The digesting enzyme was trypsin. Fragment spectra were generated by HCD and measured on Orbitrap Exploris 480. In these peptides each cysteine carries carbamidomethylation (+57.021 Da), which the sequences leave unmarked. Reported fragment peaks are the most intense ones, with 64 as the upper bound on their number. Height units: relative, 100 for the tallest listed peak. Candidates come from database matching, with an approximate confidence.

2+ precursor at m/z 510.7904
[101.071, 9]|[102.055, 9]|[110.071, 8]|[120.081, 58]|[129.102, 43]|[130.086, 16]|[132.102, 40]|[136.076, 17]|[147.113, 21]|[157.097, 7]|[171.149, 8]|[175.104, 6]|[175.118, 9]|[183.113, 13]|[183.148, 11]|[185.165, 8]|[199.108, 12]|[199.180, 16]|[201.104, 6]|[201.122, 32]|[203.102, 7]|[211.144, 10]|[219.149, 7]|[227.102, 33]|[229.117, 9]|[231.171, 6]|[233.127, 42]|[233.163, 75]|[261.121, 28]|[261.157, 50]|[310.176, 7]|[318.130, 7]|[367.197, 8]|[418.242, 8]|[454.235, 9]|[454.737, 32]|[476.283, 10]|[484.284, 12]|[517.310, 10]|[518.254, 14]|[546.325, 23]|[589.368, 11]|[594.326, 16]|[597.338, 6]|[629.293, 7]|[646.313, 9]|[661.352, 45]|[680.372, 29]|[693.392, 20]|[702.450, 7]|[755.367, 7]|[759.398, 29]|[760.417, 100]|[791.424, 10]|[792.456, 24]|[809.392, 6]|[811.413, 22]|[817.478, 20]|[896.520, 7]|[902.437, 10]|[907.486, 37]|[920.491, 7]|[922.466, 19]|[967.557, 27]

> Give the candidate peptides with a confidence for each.
IFVDGGATLK
Estimated confidence: 99%

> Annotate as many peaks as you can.
immonium F 120.08, y(1)-H2O 129.10, y(1)-NH3 130.09, y(1) 147.11, a(2) 233.16, b(2) 261.16, y(6) 546.33, y(7) 661.35, y(8) 760.42, y(9) 907.49

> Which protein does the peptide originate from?
Large ribosomal subunit protein uL22 (rplV, Q8A481, Bacteroides thetaiotaomicron), residues 93 to 102; the same sequence is also encoded elsewhere (other genes: 1).

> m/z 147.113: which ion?
m/z 147.113 = y(1); the last residue (K), charge 1+.

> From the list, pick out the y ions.
y1, y6, y7, y8 and y9.

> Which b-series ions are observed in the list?
b2.